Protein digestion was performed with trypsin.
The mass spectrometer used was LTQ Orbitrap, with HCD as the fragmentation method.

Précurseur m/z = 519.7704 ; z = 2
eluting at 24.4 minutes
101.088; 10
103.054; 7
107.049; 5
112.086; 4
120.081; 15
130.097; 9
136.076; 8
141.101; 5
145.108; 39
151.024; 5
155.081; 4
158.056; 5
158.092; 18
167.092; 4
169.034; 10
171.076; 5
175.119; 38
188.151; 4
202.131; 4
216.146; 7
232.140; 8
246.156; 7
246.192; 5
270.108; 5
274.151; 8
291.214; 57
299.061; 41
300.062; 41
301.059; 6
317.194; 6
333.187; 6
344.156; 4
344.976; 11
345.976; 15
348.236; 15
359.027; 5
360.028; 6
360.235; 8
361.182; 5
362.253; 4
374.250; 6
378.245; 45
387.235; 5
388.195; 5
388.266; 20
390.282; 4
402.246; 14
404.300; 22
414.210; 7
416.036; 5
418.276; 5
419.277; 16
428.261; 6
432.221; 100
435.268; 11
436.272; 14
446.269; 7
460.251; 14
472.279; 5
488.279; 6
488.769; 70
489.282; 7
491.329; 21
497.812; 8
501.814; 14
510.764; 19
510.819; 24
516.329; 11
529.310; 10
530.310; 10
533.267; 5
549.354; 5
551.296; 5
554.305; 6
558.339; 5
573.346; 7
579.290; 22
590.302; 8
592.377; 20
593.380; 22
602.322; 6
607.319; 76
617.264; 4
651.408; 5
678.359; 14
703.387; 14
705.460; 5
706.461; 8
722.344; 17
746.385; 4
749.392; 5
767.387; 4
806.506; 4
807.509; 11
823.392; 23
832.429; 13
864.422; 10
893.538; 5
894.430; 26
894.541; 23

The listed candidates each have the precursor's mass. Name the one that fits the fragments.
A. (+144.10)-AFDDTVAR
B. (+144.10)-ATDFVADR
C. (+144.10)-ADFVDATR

Pick B, (+144.10)-ATDFVADR.

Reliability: very strong, 99%
Peak annotations: 112.086 = R-17 immonium, 120.081 = F immonium, 145.108 = cleaved tag, 158.092 = y1-17, 175.119 = y1, 188.151 = a1, 216.146 = b1, 317.194 = b2, 344.156 = y3-17, 361.182 = y3, 414.210 = b3-18, 432.221 = b3, 460.251 = y4, 510.764 = precursor-18^2+, 551.296 = a4, 579.290 = b4, 607.319 = y5, 678.359 = b5, 722.344 = y6, 749.392 = b6, 823.392 = y7, 864.422 = b7